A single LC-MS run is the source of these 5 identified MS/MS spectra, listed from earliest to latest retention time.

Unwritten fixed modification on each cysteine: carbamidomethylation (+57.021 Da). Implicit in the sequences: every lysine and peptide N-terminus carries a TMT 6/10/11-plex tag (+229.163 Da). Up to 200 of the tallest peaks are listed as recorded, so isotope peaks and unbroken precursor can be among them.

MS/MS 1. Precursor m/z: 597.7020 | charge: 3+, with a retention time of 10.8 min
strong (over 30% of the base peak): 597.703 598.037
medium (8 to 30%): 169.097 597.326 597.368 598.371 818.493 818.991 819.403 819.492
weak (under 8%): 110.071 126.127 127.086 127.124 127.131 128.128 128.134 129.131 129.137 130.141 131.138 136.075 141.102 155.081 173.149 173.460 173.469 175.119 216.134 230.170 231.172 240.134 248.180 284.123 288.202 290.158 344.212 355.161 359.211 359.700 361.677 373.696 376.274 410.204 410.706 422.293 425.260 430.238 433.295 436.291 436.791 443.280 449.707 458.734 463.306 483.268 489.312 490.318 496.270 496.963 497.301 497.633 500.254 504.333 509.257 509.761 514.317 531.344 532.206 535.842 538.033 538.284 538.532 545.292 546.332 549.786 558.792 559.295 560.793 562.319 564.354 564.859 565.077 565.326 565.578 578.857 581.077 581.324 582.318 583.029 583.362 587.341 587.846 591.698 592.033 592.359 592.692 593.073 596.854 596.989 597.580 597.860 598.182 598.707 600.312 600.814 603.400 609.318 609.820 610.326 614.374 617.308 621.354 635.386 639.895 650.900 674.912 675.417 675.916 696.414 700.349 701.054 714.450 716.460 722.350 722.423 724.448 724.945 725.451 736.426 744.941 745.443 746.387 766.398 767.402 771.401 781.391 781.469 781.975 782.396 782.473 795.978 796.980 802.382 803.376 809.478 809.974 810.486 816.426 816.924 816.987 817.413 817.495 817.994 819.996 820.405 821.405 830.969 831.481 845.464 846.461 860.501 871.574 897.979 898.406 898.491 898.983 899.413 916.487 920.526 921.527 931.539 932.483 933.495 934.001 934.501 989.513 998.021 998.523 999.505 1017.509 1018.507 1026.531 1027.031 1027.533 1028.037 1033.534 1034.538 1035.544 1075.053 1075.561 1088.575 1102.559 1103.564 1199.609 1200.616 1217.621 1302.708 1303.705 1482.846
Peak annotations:
m/z 376.27: y1
m/z 463.31: y2
m/z 564.35: y3
m/z 635.39: y4
m/z 722.42: y5
m/z 920.53: y7
m/z 674.91: y9++
m/z 724.45: y10++
m/z 344.21: b1
m/z 443.28: b2
m/z 514.32: b3
m/z 871.57: b4
m/z 436.29: b4++
m/z 578.86: b7++
m/z 614.37: b8++
m/z 591.70: precursor-H2O+++
m/z 597.70: precursor+++
m/z 230.17: tag ion
m/z 126.13: reporter ion
m/z 127.12: reporter ion
m/z 127.13: reporter ion
m/z 128.13: reporter ion
m/z 128.13: reporter ion
m/z 129.13: reporter ion
m/z 129.14: reporter ion
m/z 130.14: reporter ion
m/z 131.14: reporter ion
m/z 231.17: tag ion isotope
m/z 436.79: b4++ isotope
m/z 592.03: precursor-H2O+++ isotope
m/z 598.04: precursor+++ isotope
m/z 598.37: precursor+++ 2nd isotope
m/z 598.71: precursor+++ 3rd isotope
m/z 675.42: y9++ isotope
m/z 675.92: y9++ 2nd isotope
m/z 724.95: y10++ isotope
m/z 725.45: y10++ 2nd isotope
m/z 921.53: y7 isotope
Candidate peptides: {"NVAKPTSATSK": "fairly high"}
Mods: only the fixed ones | Mass error: -1.6 ppm | Backbone bonds with an ion: 9 of 10

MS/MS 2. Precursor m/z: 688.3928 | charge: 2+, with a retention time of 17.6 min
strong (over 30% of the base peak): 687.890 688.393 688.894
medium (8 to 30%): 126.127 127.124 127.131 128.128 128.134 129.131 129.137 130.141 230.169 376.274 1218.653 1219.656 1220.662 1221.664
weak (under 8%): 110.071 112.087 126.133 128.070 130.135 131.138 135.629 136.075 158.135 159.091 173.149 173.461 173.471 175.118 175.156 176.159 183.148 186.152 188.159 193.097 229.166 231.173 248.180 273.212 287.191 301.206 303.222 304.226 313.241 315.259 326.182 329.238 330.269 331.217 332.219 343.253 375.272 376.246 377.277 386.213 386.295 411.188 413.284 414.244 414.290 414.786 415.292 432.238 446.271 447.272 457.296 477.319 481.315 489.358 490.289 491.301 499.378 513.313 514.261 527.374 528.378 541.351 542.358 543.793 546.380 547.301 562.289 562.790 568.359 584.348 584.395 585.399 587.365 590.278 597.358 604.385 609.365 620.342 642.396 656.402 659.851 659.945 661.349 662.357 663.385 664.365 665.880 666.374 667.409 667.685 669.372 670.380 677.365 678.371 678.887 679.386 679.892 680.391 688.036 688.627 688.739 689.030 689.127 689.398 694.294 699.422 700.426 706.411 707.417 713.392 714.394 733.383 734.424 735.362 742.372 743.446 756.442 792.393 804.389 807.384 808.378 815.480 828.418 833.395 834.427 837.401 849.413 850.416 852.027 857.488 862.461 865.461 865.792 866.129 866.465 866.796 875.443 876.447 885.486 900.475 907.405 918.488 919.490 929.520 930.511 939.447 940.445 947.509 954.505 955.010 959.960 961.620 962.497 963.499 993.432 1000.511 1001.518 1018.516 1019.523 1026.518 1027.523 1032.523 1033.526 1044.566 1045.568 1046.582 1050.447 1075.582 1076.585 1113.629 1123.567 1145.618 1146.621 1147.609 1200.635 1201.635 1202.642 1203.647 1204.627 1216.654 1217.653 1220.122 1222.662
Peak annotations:
m/z 376.27: y1
m/z 491.30: y2
m/z 620.34: y3
m/z 677.37: y4
m/z 792.39: y5
m/z 849.41: y6
m/z 962.50: y7
m/z 1075.58: y8
m/z 301.21: b1
m/z 414.29: b2
m/z 527.37: b3
m/z 584.40: b4
m/z 699.42: b5
m/z 756.44: b6
m/z 885.49: b7
m/z 1000.51: b8
m/z 273.21: a1
m/z 386.30: a2
m/z 499.38: a3
m/z 857.49: a7
m/z 679.39: precursor-H2O++
m/z 688.39: precursor++
m/z 230.17: tag ion
m/z 126.13: reporter ion
m/z 126.13: reporter ion
m/z 127.12: reporter ion
m/z 127.13: reporter ion
m/z 128.13: reporter ion
m/z 128.13: reporter ion
m/z 129.13: reporter ion
m/z 129.14: reporter ion
m/z 130.14: reporter ion
m/z 130.14: reporter ion
m/z 131.14: reporter ion
m/z 231.17: tag ion isotope
m/z 377.28: y1 isotope
m/z 415.29: b2 isotope
m/z 528.38: b3 isotope
m/z 585.40: b4 isotope
m/z 678.37: y4 isotope
m/z 679.89: precursor-H2O++ isotope
m/z 680.39: precursor-H2O++ 2nd isotope
m/z 688.89: precursor++ isotope
m/z 689.40: precursor++ 2nd isotope
m/z 700.43: b5 isotope
m/z 850.42: y6 isotope
m/z 963.50: y7 isotope
m/z 1001.52: b8 isotope
m/z 1076.59: y8 isotope
Candidate peptides: {"AILGDGEDK": "high"}
Mods: only the fixed ones | Mass error: -3.6 ppm | Backbone bonds with an ion: 8 of 8
Further peaks fit a co-eluting peptide: TPITTADLASR [z=2] - y1 175.12, y4 446.27, b3 541.35, b4 642.40, y7 733.38, b5 743.45, y8 834.43, y9 947.51, y10 1044.57, b9 1113.63

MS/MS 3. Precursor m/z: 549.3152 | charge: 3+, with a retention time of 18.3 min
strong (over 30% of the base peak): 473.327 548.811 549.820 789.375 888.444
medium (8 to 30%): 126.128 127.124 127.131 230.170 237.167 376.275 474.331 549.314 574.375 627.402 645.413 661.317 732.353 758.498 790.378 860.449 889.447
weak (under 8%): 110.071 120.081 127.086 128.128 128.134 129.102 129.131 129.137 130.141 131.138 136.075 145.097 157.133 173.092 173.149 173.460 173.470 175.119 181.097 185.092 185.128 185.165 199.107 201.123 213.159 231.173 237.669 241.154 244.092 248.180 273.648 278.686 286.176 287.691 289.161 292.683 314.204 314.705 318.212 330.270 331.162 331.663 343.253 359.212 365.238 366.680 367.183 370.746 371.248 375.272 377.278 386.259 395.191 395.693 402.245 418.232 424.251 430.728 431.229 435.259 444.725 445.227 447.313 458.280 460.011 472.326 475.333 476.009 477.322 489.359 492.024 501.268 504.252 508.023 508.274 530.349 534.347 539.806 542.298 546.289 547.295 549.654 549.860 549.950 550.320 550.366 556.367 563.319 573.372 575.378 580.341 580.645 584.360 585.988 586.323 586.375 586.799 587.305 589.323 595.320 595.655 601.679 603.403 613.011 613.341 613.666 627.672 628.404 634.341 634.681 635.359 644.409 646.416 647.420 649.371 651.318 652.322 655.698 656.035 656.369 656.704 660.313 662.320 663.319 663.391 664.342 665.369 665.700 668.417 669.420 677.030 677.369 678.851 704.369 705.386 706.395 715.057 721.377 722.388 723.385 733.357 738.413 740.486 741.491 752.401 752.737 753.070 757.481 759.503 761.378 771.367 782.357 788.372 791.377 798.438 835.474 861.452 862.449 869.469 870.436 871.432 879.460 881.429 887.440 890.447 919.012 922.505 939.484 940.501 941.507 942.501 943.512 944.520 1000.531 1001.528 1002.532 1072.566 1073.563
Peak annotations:
m/z 376.28: y1
m/z 473.33: y2
m/z 237.17: y2++
m/z 574.38: y3
m/z 287.69: y3++
m/z 645.41: y4
m/z 758.50: y5
m/z 418.23: b2
m/z 546.29: b3
m/z 661.32: b4
m/z 732.35: b5
m/z 789.38: b6
m/z 888.44: b7
m/z 1001.53: b8
m/z 1072.57: b9
m/z 556.37: y3-H2O
m/z 278.69: y3-H2O++
m/z 627.40: y4-H2O
m/z 314.20: y4-H2O++
m/z 740.49: y5-H2O
m/z 370.75: y5-H2O++
m/z 771.37: b6-H2O
m/z 870.44: b7-H2O
m/z 761.38: a6
m/z 860.45: a7
m/z 549.31: precursor+++
m/z 145.10: internal AT-CO
m/z 157.13: internal IA-CO
m/z 173.09: internal AT
m/z 181.10: internal TP-H2O
m/z 185.13: internal IA
m/z 185.17: internal VI-CO
m/z 199.11: internal TP
m/z 213.16: internal VI
m/z 244.09: internal QD
m/z 286.18: internal IAT
m/z 230.17: tag ion
m/z 126.13: reporter ion
m/z 127.12: reporter ion
m/z 127.13: reporter ion
m/z 128.13: reporter ion
m/z 128.13: reporter ion
m/z 129.13: reporter ion
m/z 129.14: reporter ion
m/z 130.14: reporter ion
m/z 131.14: reporter ion
m/z 231.17: tag ion isotope
m/z 237.67: y2++ isotope
m/z 314.71: y4-H2O++ isotope
m/z 371.25: y5-H2O++ isotope
m/z 377.28: y1 isotope
m/z 474.33: y2 isotope
m/z 475.33: y2 2nd isotope
m/z 547.30: b3 isotope
m/z 575.38: y3 isotope
m/z 628.40: y4-H2O isotope
m/z 646.42: y4 isotope
m/z 647.42: y4 2nd isotope
m/z 662.32: b4 isotope
m/z 663.32: b4 2nd isotope
m/z 733.36: b5 isotope
m/z 741.49: y5-H2O isotope
m/z 759.50: y5 isotope
m/z 790.38: b6 isotope
m/z 791.38: b6 2nd isotope
m/z 861.45: a7 isotope
m/z 862.45: a7 2nd isotope
m/z 871.43: b7-H2O isotope
m/z 889.45: b7 isotope
m/z 890.45: b7 2nd isotope
m/z 1002.53: b8 isotope
m/z 1073.56: b9 isotope
Candidate peptides: {"GMQDAGVIATPK": "high"}
Mods: only the fixed ones | Mass error: -2.2 ppm | Backbone bonds with an ion: 10 of 11

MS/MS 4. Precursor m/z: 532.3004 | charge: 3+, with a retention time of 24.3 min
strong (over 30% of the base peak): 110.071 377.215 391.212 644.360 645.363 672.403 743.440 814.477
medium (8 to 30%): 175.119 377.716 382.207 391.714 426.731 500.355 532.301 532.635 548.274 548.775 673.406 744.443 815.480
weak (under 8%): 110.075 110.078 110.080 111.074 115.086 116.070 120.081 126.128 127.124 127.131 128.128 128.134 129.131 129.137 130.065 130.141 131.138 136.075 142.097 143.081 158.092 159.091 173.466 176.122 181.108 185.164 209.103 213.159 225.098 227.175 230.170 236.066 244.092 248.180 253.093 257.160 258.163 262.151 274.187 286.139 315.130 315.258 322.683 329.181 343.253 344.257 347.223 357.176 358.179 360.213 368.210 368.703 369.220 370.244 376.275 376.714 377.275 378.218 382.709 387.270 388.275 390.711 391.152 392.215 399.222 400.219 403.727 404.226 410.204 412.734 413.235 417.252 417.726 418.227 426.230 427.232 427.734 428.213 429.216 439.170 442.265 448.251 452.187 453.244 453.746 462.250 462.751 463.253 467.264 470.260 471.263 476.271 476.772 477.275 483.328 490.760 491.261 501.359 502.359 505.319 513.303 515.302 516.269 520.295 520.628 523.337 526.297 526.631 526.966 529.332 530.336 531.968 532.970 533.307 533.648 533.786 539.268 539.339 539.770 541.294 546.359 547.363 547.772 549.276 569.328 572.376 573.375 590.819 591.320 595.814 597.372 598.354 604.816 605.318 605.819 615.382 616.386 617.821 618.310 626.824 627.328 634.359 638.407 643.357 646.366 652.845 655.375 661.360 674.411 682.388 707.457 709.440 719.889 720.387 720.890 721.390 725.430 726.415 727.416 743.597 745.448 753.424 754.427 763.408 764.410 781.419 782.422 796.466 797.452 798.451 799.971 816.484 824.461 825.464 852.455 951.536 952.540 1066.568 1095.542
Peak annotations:
m/z 175.12: y1
m/z 274.19: y2
m/z 387.27: y3
m/z 500.36: y4
m/z 615.38: y5
m/z 672.40: y6
m/z 743.44: y7
m/z 814.48: y8
m/z 951.54: y9
m/z 476.27: y9++
m/z 1066.57: y10
m/z 626.82: y11++
m/z 343.25: b1
m/z 529.33: b2
m/z 644.36: b3
m/z 781.42: b4
m/z 391.21: b4++
m/z 852.46: b5
m/z 426.73: b5++
m/z 462.25: b6++
m/z 490.76: b7++
m/z 1095.54: b8
m/z 548.27: b8++
m/z 604.82: b9++
m/z 661.36: b10++
m/z 158.09: y1-NH3
m/z 257.16: y2-NH3
m/z 370.24: y3-NH3
m/z 483.33: y4-NH3
m/z 597.37: y5-H2O
m/z 598.35: y5-NH3
m/z 655.38: y6-NH3
m/z 725.43: y7-H2O
m/z 726.42: y7-NH3
m/z 796.47: y8-H2O
m/z 797.45: y8-NH3
m/z 467.26: y9-H2O++
m/z 617.82: y11-H2O++
m/z 618.31: y11-NH3++
m/z 763.41: b4-H2O
m/z 382.21: b4-H2O++
m/z 417.73: b5-H2O++
m/z 453.24: b6-H2O++
m/z 539.27: b8-H2O++
m/z 595.81: b9-H2O++
m/z 315.26: a1
m/z 753.42: a4
m/z 824.46: a5
m/z 526.30: precursor-H2O+++
m/z 532.30: precursor+++
m/z 115.09: internal AA-CO
m/z 143.08: internal AA
m/z 181.11: internal HA-CO
m/z 185.16: internal IV-CO
m/z 209.10: internal HA
m/z 213.16: internal IV
m/z 225.10: internal DH-CO
m/z 227.18: internal LI
m/z 244.09: internal AGD
m/z 253.09: internal DH
m/z 286.14: internal GDL
m/z 315.13: internal AAGD
m/z 357.18: internal AGDL
m/z 399.22: internal GDLI
m/z 439.17: internal WDH
m/z 110.07: imm H
m/z 159.09: imm W
m/z 230.17: tag ion
m/z 126.13: reporter ion
m/z 127.12: reporter ion
m/z 127.13: reporter ion
m/z 128.13: reporter ion
m/z 128.13: reporter ion
m/z 129.13: reporter ion
m/z 129.14: reporter ion
m/z 130.14: reporter ion
m/z 131.14: reporter ion
m/z 176.12: y1 isotope
m/z 258.16: y2-NH3 isotope
m/z 344.26: b1 isotope
m/z 358.18: internal AGDL isotope
m/z 382.71: b4-H2O++ isotope
m/z 388.28: y3 isotope
m/z 391.71: b4++ isotope
m/z 392.22: b4++ 2nd isotope
m/z 418.23: b5-H2O++ isotope
m/z 427.23: b5++ isotope
m/z 427.73: b5++ 2nd isotope
m/z 453.75: b6-H2O++ isotope
m/z 462.75: b6++ isotope
m/z 463.25: b6++ 2nd isotope
m/z 476.77: y9++ isotope
m/z 477.28: y9++ 2nd isotope
m/z 491.26: b7++ isotope
m/z 501.36: y4 isotope
m/z 502.36: y4 2nd isotope
m/z 526.63: precursor-H2O+++ isotope
m/z 526.97: precursor-H2O+++ 2nd isotope
m/z 530.34: b2 isotope
m/z 532.64: precursor+++ isotope
m/z 532.97: precursor+++ 2nd isotope
m/z 533.31: precursor+++ 3rd isotope
m/z 539.77: b8-H2O++ isotope
m/z 548.78: b8++ isotope
m/z 549.28: b8++ 2nd isotope
m/z 605.32: b9++ isotope
m/z 605.82: b9++ 2nd isotope
m/z 616.39: y5 isotope
m/z 627.33: y11++ isotope
m/z 645.36: b3 isotope
m/z 646.37: b3 2nd isotope
m/z 673.41: y6 isotope
m/z 674.41: y6 2nd isotope
m/z 727.42: y7-NH3 isotope
m/z 744.44: y7 isotope
m/z 745.45: y7 2nd isotope
m/z 754.43: a4 isotope
m/z 764.41: b4-H2O isotope
m/z 782.42: b4 isotope
m/z 798.45: y8-NH3 isotope
m/z 815.48: y8 isotope
m/z 816.48: y8 2nd isotope
m/z 825.46: a5 isotope
m/z 952.54: y9 isotope
Candidate peptides: {"IWDHAAGDLIVR": "high"}
Mods: only the fixed ones | Mass error: -2.3 ppm | Backbone bonds with an ion: 11 of 11

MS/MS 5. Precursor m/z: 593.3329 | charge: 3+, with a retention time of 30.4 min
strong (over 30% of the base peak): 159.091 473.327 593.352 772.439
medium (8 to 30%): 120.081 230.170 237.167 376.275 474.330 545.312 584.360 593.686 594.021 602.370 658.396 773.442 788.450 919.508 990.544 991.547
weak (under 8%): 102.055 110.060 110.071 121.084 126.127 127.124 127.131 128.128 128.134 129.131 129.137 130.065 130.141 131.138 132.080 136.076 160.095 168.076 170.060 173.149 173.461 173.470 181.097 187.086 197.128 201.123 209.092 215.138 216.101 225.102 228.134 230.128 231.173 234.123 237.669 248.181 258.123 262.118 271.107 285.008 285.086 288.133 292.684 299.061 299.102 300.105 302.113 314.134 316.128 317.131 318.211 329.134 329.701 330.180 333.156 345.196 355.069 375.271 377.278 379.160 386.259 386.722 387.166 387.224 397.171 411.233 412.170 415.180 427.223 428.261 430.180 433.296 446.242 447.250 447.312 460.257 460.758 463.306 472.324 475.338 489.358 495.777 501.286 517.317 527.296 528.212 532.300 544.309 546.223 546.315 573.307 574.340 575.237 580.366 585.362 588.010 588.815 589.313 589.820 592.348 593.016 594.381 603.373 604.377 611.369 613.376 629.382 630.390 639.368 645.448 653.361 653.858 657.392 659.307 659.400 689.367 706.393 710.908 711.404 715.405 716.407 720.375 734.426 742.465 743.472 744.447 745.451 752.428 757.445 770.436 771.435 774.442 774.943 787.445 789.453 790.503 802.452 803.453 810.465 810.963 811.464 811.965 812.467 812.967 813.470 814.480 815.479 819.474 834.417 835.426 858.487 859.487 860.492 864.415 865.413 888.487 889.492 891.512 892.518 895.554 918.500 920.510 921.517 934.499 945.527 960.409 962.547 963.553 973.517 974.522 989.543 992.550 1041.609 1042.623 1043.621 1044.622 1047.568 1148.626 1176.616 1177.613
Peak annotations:
m/z 376.28: y1
m/z 473.33: y2
m/z 237.17: y2++
m/z 602.37: y3
m/z 788.45: y4
m/z 859.49: y5
m/z 345.20: b1
m/z 446.24: b2
m/z 545.31: b3
m/z 658.40: b4
m/z 772.44: b5
m/z 919.51: b6
m/z 990.54: b7
m/z 1176.62: b8
m/z 584.36: y3-H2O
m/z 292.68: y3-H2O++
m/z 770.44: y4-H2O
m/z 973.52: b7-NH3
m/z 517.32: a3
m/z 744.45: a5
m/z 891.51: a6
m/z 962.55: a7
m/z 1148.63: a8
m/z 889.49: precursor++
m/z 201.12: internal TV
m/z 228.13: internal IN
m/z 230.13: internal AW-CO
m/z 234.12: internal NF-CO
m/z 258.12: internal AW
m/z 262.12: internal NF
m/z 288.13: internal WE-CO
m/z 316.13: internal WE
m/z 333.16: internal NFA
m/z 387.17: internal AWE
m/z 102.06: imm E
m/z 120.08: imm F
m/z 159.09: imm W
m/z 230.17: tag ion
m/z 126.13: reporter ion
m/z 127.12: reporter ion
m/z 127.13: reporter ion
m/z 128.13: reporter ion
m/z 128.13: reporter ion
m/z 129.13: reporter ion
m/z 129.14: reporter ion
m/z 130.14: reporter ion
m/z 131.14: reporter ion
m/z 121.08: imm F isotope
m/z 160.10: imm W isotope
m/z 231.17: tag ion isotope
m/z 237.67: y2++ isotope
m/z 317.13: internal WE isotope
m/z 377.28: y1 isotope
m/z 447.25: b2 isotope
m/z 474.33: y2 isotope
m/z 475.34: y2 2nd isotope
m/z 546.32: b3 isotope
m/z 585.36: y3-H2O isotope
m/z 603.37: y3 isotope
m/z 604.38: y3 2nd isotope
m/z 659.40: b4 isotope
m/z 745.45: a5 isotope
m/z 773.44: b5 isotope
m/z 774.44: b5 2nd isotope
m/z 789.45: y4 isotope
m/z 860.49: y5 isotope
m/z 892.52: a6 isotope
m/z 920.51: b6 isotope
m/z 921.52: b6 2nd isotope
m/z 963.55: a7 isotope
m/z 974.52: b7-NH3 isotope
m/z 991.55: b7 isotope
m/z 992.55: b7 2nd isotope
m/z 1177.61: b8 isotope
Candidate peptides: {"DTVINFAWEPK": "high"}
Mods: only the fixed ones | Mass error: -2.7 ppm | Backbone bonds with an ion: 10 of 10
Further peaks fit a co-eluting peptide: DDLFNINAGIVK [z=3] - b3 573.31, y4 645.45, b4 720.38, b5 834.42

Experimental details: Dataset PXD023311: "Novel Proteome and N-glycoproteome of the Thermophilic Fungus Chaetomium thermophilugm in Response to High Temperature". Origin (species): Thermochaetoides thermophila. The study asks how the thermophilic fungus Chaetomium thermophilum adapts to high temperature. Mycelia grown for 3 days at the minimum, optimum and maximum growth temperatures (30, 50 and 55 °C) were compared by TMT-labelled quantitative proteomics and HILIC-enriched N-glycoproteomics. Sample conditions: strain: CGMCC 3.17990; material: mycelium; medium: CCM medium; time: 3 days growth; temperature: 30, 50 and 55 °C mixed in one TMT set; fraction: 6. The enzyme used for digestion was trypsin. MS instrument: Q Exactive Plus | fragmentation: HCD.